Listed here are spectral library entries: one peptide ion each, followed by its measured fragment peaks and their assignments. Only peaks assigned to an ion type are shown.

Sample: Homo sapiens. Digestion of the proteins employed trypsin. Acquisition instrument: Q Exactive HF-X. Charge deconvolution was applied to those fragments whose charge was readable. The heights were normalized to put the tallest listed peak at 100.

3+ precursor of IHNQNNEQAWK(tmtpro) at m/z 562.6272
(110.072 55.6) "H immonium",(159.092 78.3) "W immonium",(243.109 12.9) "NQ internal",(251.151 30.9) "b2",(252.109 10.8) "HN internal"
(305.214 21.6) "tag ion",(310.690 34.9) "y2-NH3^2",(365.194 15.8) "b3",(425.694 8.1) "b7^2",(451.320 100.0) "y1"
(471.194 5.3) "NQNN internal",(607.295 9.9) "b5",(637.399 65.2) "y2",(693.342 5.3) "a6",(704.314 5.3) "b6-NH3"
(708.437 26.2) "y3",(721.339 16.3) "b6",(850.382 10.2) "b7",(978.436 6.1) "b8"
Estimated probability: 99%